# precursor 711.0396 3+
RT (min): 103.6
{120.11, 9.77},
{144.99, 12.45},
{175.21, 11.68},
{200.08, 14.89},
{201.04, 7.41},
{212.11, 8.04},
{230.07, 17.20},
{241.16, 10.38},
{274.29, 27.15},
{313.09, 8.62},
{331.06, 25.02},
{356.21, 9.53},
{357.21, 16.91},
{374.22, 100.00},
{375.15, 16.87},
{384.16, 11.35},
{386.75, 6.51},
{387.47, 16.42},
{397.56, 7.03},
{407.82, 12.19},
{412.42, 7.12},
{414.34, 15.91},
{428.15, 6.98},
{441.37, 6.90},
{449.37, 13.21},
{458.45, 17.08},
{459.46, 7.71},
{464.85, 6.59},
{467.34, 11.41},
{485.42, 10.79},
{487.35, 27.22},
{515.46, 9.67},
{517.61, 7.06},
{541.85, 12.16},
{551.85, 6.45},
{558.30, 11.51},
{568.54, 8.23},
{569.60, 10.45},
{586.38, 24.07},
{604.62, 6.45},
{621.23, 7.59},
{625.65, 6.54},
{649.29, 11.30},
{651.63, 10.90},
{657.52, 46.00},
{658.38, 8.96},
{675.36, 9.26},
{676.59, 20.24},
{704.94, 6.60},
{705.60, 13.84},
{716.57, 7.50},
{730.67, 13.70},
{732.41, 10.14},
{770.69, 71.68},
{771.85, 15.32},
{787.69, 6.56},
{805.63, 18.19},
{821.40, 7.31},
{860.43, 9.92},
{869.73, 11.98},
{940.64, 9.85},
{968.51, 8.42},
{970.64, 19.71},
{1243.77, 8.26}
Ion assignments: b1 144.99 | y1 175.21 | y4²⁺ 230.07 | b2-H2O 241.16 | y2 274.29 | b3-H2O 356.21 | b3-NH3 357.21 | b3 374.22 | b3 isotope 375.15 | y3 387.47 | y4-NH3 441.37 | y4 458.45 | b4 487.35 | b5 558.30 | y5-H2O 568.54 | y5 586.38 | y6 657.52 | y6 isotope 658.38 | y7 770.69 | y7 isotope 771.85 | y16²⁺ 787.69 | y8 869.73 | y9 970.64 | y12 1243.77
Assignment: [+43.0058]-TNDIAGDGTTTATVLAQAIVR
Probability: 0.45
Competing matches: [+43.0058]-TNDLAGDGTTTATVLAQAIVR (confidence 0.45)
Leucine and isoleucine cannot be told apart here.

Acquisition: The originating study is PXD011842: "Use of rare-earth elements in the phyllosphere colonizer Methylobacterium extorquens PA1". Organism: Methylorubrum extorquens PA1. Conditions of this sample: strain: PA1; material: bacterial cells. For digestion, trypsin was used. The fragmentation method was HCD, and the measurements were made on Orbitrap Fusion. Fragment m/z values are accurate only to about 0.5.